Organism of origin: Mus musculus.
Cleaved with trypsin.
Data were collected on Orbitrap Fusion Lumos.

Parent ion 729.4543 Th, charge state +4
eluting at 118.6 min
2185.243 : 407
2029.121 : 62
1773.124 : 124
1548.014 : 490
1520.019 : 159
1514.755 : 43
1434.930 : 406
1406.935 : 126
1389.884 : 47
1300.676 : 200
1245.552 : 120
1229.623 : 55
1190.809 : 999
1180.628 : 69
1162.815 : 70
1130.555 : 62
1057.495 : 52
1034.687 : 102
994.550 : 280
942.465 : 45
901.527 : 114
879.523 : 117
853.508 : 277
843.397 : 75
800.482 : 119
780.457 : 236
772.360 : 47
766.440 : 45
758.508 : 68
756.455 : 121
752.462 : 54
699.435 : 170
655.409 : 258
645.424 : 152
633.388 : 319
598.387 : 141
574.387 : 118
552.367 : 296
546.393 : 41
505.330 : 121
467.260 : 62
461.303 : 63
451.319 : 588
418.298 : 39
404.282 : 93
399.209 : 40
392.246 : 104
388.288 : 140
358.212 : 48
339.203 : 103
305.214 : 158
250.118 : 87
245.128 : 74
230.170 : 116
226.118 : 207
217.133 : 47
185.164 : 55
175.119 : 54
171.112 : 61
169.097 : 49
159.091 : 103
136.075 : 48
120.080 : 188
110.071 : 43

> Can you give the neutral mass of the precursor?
2913.788 Da, which is the difference m/z − 1.00728 multiplied by 4.

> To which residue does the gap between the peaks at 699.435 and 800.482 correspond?
Subtraction gives 101.047, which matches the residue mass of threonine (T) (101.048).

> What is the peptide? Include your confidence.
(tmtpro)-VGIALK(tmtpro)PFLPQLQTTFTK(tmtpro)
How sure: very high

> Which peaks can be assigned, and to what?
1190.809 is b6; 451.319 is y1; 1548.014 is b9; 1434.930 is b8; 552.367 is y2; 226.118 is internal-PQ; 120.080 is imm F; 699.435 is y3; 1520.019 is a9; 305.214 is intact tag; 645.424 is b4; 1406.935 is a8; 1773.124 is b11; 800.482 is y4; 574.387 is b3; 901.527 is y5; 339.203 is internal-LPQ; 404.282 is b1; 245.128 is internal-PF; 1162.815 is a6; 758.508 is b5; 461.303 is b2; 467.260 is internal-PQLQ; 171.112 is internal-GI; 358.212 is internal-PFL; 217.133 is internal-PF-28; 546.393 is a3

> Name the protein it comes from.
Stalled ribosome sensor GCN1 (Gcn1, E9PVA8), residues 2337 to 2354.

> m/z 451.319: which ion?
The signal at m/z 451.319 corresponds to y1, namely the last residue (K), charge 1+.

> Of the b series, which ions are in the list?
b1, b2, b3, b4, b5, b6, b8, b9 and b11.

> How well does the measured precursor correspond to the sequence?
Calculated m/z 729.4542 implies an error of +0.1 ppm.